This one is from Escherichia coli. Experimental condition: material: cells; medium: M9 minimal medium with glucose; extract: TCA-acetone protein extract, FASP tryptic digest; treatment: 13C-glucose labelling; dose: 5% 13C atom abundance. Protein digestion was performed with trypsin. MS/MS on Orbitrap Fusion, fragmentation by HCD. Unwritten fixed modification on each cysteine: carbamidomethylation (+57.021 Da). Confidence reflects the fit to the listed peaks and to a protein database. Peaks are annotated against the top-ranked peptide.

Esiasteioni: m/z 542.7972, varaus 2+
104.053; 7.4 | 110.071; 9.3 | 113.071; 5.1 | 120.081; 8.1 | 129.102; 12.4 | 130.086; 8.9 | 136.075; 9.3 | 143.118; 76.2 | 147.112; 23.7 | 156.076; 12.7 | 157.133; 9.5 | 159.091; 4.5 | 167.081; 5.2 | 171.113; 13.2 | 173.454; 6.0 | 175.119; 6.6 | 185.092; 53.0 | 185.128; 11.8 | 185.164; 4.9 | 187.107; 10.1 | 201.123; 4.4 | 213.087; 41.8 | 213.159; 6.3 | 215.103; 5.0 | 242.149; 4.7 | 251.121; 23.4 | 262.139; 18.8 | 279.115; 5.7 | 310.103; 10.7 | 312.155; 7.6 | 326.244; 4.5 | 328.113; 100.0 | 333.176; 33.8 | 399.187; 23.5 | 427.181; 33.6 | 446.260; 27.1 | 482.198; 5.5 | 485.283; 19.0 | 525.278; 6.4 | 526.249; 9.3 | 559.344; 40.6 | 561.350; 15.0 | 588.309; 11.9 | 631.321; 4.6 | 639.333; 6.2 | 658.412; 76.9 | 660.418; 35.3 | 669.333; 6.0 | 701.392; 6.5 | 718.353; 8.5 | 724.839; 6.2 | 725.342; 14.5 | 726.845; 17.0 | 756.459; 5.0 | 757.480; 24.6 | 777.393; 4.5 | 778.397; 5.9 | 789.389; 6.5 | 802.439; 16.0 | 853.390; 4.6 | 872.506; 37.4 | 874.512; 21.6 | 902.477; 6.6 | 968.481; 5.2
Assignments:
y1: 147.112
y2: 262.139
y3: 333.176
y4: 446.260
y5: 559.344
y6: 658.412
y7: 757.480
y8: 872.506
y9^2+: 485.283
b2: 213.087
b3: 328.113
b4: 427.181
b5: 526.249
b6: 639.333
y1-H2O: 129.102
y1-NH3: 130.086
b3-H2O: 310.103
a2: 185.092
a4: 399.187
internal LA-CO: 157.133
internal LA: 185.128
internal VL-CO: 185.164
internal DV-CO: 187.107
internal VL: 213.159
internal DV: 215.103
internal PDV: 312.155
internal VLL: 326.244
Plausible peptides: {"DPDVVLLADK": "firm, 99%"}
Elemental formula: C48H81N11O17 | Precursor error: -1.2 ppm | Intensity explained: 61% | Backbone bonds with an ion: 9 of 9 | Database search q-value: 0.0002 | Protein match: Imidazole glycerol phosphate synthase subunit HisH (hisH, P58237) | Location: 32-41